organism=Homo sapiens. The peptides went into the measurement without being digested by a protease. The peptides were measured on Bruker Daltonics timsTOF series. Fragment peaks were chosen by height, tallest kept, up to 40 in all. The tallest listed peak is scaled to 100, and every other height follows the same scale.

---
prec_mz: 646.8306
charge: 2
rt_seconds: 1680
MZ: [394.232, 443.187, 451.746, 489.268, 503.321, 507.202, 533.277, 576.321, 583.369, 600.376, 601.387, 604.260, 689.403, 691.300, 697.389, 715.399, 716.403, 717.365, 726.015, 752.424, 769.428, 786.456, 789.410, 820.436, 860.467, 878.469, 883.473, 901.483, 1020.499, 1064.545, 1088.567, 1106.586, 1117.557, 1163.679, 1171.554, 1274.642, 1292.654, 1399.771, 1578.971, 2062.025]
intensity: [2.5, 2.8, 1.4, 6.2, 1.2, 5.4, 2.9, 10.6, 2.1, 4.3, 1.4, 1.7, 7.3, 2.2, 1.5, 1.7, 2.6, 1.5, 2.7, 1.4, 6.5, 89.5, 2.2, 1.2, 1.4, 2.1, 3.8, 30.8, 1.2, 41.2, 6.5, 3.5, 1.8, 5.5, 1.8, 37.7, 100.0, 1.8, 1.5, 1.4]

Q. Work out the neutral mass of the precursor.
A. By the relation M = (m/z − 1.00728) × 2, M is 1291.647 Da.

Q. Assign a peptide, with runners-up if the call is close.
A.
- EVYDPLSKRW (confidence 99%)

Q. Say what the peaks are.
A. 507.202 b4, 576.321 y4, 604.260 b5, 689.403 y5, 769.428 y6-NH3, 786.456 y6, 883.473 y7-H2O, 901.483 y7, 1064.545 y8, 1088.567 b9, 1292.654 prec

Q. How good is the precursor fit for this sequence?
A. Theory gives m/z 646.8353; the error is then -7.3 ppm.

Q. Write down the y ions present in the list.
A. y4, y5, y6, y7 and y8.

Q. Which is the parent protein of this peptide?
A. Actin-binding protein IPP (IPP, Q9Y573), residues 456 to 465.

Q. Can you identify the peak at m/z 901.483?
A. The m/z 901.483 peak is y7, meaning the last 7 residues (DPLSKRW), charge 1+.